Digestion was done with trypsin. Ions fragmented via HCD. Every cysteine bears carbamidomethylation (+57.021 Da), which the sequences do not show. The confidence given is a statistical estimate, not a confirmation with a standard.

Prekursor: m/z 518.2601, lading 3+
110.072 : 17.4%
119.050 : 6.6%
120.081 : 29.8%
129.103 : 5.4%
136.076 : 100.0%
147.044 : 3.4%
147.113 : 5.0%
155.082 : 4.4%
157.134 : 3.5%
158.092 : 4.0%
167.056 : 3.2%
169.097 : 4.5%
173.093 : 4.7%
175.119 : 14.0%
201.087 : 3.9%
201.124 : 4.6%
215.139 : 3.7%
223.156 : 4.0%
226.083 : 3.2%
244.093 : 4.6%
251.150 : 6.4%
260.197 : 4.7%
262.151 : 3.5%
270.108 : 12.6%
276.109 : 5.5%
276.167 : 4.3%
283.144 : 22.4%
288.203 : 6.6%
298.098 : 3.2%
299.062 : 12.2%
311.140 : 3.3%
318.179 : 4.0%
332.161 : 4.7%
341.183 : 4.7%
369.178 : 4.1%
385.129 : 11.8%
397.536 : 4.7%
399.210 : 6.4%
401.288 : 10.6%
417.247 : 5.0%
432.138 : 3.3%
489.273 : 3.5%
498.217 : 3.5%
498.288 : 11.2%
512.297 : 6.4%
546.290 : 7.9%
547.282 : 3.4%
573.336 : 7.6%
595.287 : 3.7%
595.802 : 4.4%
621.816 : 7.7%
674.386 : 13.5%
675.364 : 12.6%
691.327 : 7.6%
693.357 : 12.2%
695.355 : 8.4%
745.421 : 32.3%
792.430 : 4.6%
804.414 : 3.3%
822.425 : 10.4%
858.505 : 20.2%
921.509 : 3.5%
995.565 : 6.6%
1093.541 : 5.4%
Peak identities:
175.119,y1 +R
288.203,y2 +L
401.288,y3 +L
573.336,y5 +GD
674.386,y6 +T
745.421,y7 +A
858.505,y8 +L
995.565,y9 +H
498.288,y9^2
621.816,y11^2 +SC
695.355,y12^2 +F
311.140,b2 +YF
158.092,y1-NH3
283.144,a2
155.082,int AT-H2O
173.093,int AT
223.156,int HL-CO
251.150,int HL
298.098,int CH
385.129,int SCH
498.217,int SCHL
110.072,imm H
120.081,imm F
136.076,imm Y
Peptide call: YFSCHLATGDLLR
Assignment confidence: 99%
Modified residues: only the fixed ones
Chemical formula: C69H105N19O20S
Calculated monoisotopic mass: 1551.7504 Da
Observed mass: 1551.758 Da